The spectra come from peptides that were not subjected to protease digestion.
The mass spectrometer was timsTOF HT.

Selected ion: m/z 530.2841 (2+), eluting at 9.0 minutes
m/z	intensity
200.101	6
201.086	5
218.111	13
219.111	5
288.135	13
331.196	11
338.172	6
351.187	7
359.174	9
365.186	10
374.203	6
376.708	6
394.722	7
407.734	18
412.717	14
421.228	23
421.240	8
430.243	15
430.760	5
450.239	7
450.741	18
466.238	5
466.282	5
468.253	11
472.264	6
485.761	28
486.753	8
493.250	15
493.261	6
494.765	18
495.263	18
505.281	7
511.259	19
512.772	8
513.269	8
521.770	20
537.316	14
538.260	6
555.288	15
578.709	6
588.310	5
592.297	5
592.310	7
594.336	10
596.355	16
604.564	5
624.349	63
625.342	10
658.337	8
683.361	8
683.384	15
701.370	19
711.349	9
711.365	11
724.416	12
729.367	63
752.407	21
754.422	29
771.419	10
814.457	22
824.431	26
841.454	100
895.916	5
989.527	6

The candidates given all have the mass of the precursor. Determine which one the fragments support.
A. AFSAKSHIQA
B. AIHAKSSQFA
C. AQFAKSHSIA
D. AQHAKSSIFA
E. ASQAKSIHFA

A, peptide AFSAKSHIQA. Match counts for b and y ions: 15 for A, 3 for B, 3 for C, 3 for D and 2 for E.

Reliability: 99%
Fragment assignments:
m/z 200.101: y2-H2O
m/z 201.086: y2-NH3
m/z 218.111: y2
m/z 219.111: b2
m/z 288.135: b3-H2O
m/z 331.196: y3
m/z 359.174: b4-H2O
m/z 365.186: b7^2+
m/z 374.203: internal-SAKS
m/z 412.717: b8-H2O^2+
m/z 421.228: y8^2+
m/z 466.238: internal-SHIQ
m/z 468.253: y4
m/z 485.761: b9^2+
m/z 494.765: y9^2+
m/z 495.263: y9^2+ iso1
m/z 505.281: b5
m/z 521.770: p-NH3^2+
m/z 538.260: y5-NH3
m/z 555.288: y5
m/z 592.310: b6
m/z 683.384: y6
m/z 701.370: a7
m/z 711.365: b7-H2O
m/z 729.367: b7
m/z 754.422: y7
m/z 824.431: b8-H2O
m/z 841.454: y8